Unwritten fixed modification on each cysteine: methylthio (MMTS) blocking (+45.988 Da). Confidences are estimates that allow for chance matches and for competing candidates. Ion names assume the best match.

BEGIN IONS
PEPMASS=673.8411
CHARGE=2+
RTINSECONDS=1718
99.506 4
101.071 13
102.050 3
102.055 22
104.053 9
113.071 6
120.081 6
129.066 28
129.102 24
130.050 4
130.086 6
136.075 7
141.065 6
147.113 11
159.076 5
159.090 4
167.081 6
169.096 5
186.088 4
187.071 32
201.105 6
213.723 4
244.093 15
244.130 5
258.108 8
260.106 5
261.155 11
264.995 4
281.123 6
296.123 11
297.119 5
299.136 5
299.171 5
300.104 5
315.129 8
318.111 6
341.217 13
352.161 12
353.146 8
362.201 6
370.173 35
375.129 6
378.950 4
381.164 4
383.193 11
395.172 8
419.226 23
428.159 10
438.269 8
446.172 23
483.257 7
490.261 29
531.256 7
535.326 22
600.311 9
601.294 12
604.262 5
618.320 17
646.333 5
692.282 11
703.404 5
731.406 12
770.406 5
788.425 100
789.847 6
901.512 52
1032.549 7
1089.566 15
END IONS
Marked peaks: 788.425 is y8, 901.512 is y9, 187.071 is int(GE), 490.261 is y5, 129.066 is b2, 129.102 is y1-H2O, 446.172 is b5, 419.226 is y4, 102.055 is immonium E, 618.320 is y6, 244.093 is int(GEG), 1089.566 is y11, 101.071 is a2, 601.294 is y6-NH3, 731.406 is y7, 261.155 is y2, 147.113 is y1, 428.159 is b5-H2O, 104.053 is immonium M, 600.311 is y6-H2O, 258.108 is b3, 315.129 is b4, 1032.549 is y10, 318.111 is int(EGM), 362.201 is y3, 130.086 is y1-NH3, 141.065 is int(GT-H2O), 297.119 is b4-H2O, 299.171 is int(GLQ), 244.130 is y2-NH3, 159.076 is int(GT)
First choice: AGEGMIGLQAGTNK
ID confidence: confident
Formula: C55H95N17O20S
Monoisotopic mass: 1345.6660 Da
Explained intensity: 66%
Cleavages seen: 12 of 13
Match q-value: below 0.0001
Measured neutral mass: 1345.668 Da

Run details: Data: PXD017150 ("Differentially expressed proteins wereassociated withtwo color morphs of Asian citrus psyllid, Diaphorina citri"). Source species: Diaphorina citri. The protease used was trypsin. The instrument was Q Exactive.